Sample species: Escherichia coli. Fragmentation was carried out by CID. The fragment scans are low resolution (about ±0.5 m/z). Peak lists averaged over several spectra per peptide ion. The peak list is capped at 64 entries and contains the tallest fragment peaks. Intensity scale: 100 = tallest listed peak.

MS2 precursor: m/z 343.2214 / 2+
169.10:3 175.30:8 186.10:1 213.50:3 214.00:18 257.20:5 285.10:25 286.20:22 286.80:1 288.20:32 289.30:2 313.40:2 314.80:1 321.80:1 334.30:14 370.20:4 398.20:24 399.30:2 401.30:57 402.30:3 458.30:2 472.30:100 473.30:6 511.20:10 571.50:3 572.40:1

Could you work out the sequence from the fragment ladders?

At charge 2+, a precursor m/z of 343.2214 gives a neutral mass of 684.428 Da.

Reading the y ions from the C-terminus, with water plus a proton (19.018) as the start:
y2 288.20: +269.18 = possibly L/I + R (order not shown)
y3 401.30: +113.10 = L/I
y4 472.30: +71.00 = A
y5 571.50: +99.20 = V
Gap from the last y ion to MH+: 113.94 = perhaps N, or G + G

The b ions, taken from the N-terminus, build up from a proton (1.007):
b? 214.00: +212.99 = possibly G + R, or N + V (order not shown)
b? 285.10: +71.10 = A
b? 398.20: +113.10 = L/I
b? 511.20: +113.00 = L/I
(MH+ - H2O) less the final b ion: 156.22 = R

These singly charged ions give only part of the sequence: [113.94]VALLR. Any L could be I.

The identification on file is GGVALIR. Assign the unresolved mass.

The gap of 113.94 is GG, calculated 114.043.
Peptide mass: 684.428 Da (calculated).

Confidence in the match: 0.99
What each peak is: [(186.10, "a3"), (214.00, "b3"), (257.20, "a4"), (285.10, "b4"), (288.20, "y2"), (334.30, "prec-H2O²⁺"), (370.20, "a5"), (398.20, "b5"), (399.30, "b5 13C"), (401.30, "y3"), (402.30, "y3 13C"), (472.30, "y4"), (473.30, "y4 13C"), (511.20, "b6"), (571.50, "y5"), (572.40, "y5 13C")]